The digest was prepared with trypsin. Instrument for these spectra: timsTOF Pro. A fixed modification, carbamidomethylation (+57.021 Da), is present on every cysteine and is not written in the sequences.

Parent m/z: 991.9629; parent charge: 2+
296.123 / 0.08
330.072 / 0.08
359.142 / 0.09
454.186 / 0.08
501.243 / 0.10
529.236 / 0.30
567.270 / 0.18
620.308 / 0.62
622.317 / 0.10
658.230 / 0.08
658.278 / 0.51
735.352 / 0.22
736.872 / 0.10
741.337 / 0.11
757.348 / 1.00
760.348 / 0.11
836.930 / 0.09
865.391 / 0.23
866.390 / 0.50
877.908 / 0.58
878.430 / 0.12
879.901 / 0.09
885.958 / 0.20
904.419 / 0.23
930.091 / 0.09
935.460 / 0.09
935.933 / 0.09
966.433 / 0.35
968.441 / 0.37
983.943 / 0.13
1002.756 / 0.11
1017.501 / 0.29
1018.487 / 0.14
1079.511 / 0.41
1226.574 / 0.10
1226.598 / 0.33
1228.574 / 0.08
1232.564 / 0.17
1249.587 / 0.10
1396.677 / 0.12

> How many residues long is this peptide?
Peptide length = 18 residues.

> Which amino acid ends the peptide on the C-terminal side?
That is arginine (R).

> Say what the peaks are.
| m/z | ion |
|---|---|
| 529.236 | internal PTCAV |
| 620.308 | y6 |
| 658.278 | b6 |
| 757.348 | b7 |
| 865.391 | y8 |
| 877.908 | y16(2+) |
| 904.419 | b8 |
| 966.433 | y9 |
| 1017.501 | b9 |
| 1079.511 | y10 |
| 1226.598 | y11 |
| 1249.587 | b11 |
| 1396.677 | y13 |

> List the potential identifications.
LDPTCAVFITMNPGYAGR (prob. 0.99)

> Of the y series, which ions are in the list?
y6, y8, y9, y10, y11, y13 and y16.

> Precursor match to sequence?
The m/z calculates to 991.9768, so the error is -14.0 ppm.

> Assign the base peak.
The ion b7 accounts for m/z 757.348: the first 7 residues (LDPTCAV), charge 1+.